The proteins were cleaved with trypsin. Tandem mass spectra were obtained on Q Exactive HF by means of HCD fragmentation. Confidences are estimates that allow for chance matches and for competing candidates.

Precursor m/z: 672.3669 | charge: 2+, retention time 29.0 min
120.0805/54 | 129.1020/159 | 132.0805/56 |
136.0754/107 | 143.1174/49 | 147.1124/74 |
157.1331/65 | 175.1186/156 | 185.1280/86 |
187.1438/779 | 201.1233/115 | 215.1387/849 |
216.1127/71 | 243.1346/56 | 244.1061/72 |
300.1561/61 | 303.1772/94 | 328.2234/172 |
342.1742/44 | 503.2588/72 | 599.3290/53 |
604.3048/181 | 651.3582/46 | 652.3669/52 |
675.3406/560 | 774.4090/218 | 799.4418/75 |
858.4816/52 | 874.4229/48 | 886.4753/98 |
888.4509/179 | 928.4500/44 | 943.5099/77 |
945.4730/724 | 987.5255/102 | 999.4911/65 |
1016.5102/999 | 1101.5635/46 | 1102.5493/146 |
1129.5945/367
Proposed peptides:
#1 TLIAGNVATAEGAR, probability 99%
Modifications: none
Calculated mass: 1342.7205 Da
Precursor mass error: -0.9 ppm
Explained intensity: 78%
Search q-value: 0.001
Order not shown by the fragments: T1-L2, A10-E11, G12-A13
Identified fragments:
- 157.1331: internal-IA-CO
- 175.1186: y1
- 185.1280: internal-IA
- 187.1438: a2
- 215.1387: b2
- 303.1772: y3
- 328.2234: b3
- 342.1742: internal-AGNV
- 503.2588: y5
- 604.3048: y6
- 652.3669: b7-NH3
- 675.3406: y7
- 774.4090: y8
- 888.4509: y9
- 928.4500: y10-NH3
- 945.4730: y10
- 999.4911: y11-NH3
- 1016.5102: y11
- 1129.5945: y12